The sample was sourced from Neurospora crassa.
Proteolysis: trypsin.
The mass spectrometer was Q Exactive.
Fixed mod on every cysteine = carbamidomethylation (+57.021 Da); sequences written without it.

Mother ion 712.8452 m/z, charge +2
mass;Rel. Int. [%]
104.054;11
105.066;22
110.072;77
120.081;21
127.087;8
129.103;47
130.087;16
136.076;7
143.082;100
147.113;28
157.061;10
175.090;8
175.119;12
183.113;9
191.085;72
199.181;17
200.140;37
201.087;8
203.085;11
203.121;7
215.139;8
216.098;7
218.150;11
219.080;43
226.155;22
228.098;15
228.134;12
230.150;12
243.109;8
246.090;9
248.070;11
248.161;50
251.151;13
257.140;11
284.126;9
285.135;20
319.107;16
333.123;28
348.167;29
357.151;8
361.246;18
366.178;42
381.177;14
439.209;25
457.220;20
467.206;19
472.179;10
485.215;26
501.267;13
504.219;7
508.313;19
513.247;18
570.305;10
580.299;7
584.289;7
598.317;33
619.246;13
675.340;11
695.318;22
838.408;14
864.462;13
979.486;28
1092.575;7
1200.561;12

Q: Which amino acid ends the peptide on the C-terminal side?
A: Lysine, i.e. K.

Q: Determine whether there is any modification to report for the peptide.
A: No, none to report.

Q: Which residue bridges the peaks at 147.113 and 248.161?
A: Between the peaks lies a gap of 101.048, matching threonine (T), for which the residue mass is 101.048.

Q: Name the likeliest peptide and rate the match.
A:
1. SMNLDNNQFITK (0.99)

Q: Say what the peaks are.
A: 147.113 [y1], 248.161 [y2], 361.246 [y3], 508.313 [y4], 864.462 [y7], 979.486 [y8], 1092.575 [y9], 219.080 [b2], 333.123 [b3], 129.103 [y1-H2O], 130.087 [y1-NH3], 230.150 [y2-H2O], 191.085 [a2], 357.151 [internal NNQ], 472.179 [internal DNNQ], 504.219 [internal NNQF], 104.054 [imm. M], 120.081 [imm. F]

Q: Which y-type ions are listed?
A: y1, y2, y3, y4, y7, y8 and y9.